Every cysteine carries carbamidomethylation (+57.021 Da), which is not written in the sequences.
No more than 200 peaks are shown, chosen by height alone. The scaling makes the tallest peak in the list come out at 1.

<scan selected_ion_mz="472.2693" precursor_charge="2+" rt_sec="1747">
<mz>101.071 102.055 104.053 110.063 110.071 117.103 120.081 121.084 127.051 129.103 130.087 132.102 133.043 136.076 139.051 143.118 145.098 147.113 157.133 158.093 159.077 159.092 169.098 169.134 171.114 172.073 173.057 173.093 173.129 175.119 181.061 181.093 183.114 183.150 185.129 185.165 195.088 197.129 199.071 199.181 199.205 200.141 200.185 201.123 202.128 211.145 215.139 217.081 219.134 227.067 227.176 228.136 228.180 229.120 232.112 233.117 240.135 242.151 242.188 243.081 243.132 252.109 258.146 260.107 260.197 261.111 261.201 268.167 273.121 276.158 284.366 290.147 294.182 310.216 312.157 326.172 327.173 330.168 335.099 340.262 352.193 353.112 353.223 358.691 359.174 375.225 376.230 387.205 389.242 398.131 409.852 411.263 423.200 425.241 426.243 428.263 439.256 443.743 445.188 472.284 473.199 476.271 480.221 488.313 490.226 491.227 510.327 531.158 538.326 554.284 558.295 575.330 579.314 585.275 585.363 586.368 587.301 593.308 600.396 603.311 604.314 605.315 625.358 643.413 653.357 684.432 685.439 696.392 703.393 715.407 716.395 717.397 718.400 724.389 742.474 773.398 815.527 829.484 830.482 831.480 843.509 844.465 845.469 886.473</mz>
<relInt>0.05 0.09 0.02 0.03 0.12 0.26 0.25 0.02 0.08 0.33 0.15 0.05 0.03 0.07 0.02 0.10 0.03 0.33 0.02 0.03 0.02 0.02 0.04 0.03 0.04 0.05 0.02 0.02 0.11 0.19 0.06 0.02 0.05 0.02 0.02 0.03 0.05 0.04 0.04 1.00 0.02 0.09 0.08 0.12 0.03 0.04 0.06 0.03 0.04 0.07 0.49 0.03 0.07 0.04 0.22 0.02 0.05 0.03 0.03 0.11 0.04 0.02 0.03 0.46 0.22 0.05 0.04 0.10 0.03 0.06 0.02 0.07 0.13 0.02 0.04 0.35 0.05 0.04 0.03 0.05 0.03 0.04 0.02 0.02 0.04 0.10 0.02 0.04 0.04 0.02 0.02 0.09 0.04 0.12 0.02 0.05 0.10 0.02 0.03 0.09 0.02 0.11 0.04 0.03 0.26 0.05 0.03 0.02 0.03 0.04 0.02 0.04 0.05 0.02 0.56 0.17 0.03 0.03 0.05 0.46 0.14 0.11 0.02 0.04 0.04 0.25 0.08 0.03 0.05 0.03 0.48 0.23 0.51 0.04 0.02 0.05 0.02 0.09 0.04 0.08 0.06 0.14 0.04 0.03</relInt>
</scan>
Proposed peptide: VCVPLDIK
Match probability: 99%
Explained intensity: 30%
Backbone bonds with an ion: 7 of 7
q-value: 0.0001
Precursor neutral mass: 942.524 Da
Order not fixed by the main ion series: none
Annotation:
129.103 y1-H2O
130.087 y1-NH3
133.043 imm(C(cam))
147.113 y1
232.112 a2
233.117 a2 M+1
242.188 y2-H2O
260.107 b2
260.197 y2
261.111 b2 M+1
261.201 y2 M+1
310.216 internal VPL
326.172 internal PLD
327.173 internal PLD M+1
359.174 b3
375.225 y3
376.230 y3 M+1
425.241 internal VPLD
426.243 internal VPLD M+1
439.256 internal PLDI
488.313 y4
585.363 y5
586.368 y5 M+1
684.432 y6
685.439 y6 M+1
844.465 y7
845.469 y7 M+1

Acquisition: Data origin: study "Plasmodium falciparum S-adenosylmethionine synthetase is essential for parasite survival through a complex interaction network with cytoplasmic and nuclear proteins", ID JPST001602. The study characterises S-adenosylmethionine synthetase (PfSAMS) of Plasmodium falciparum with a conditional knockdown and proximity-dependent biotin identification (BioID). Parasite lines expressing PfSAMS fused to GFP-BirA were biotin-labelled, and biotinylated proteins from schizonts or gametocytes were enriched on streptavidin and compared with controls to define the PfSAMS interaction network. Sample conditions: organism: Plasmodium falciparum; strain: NF54; extract: streptavidin pull-down of biotinylated proteins; method: nanoLC-MS/MS Orbitrap Exploris 480 DDA positive mode. Cleavage enzyme: trypsin. Frag. method: HCD.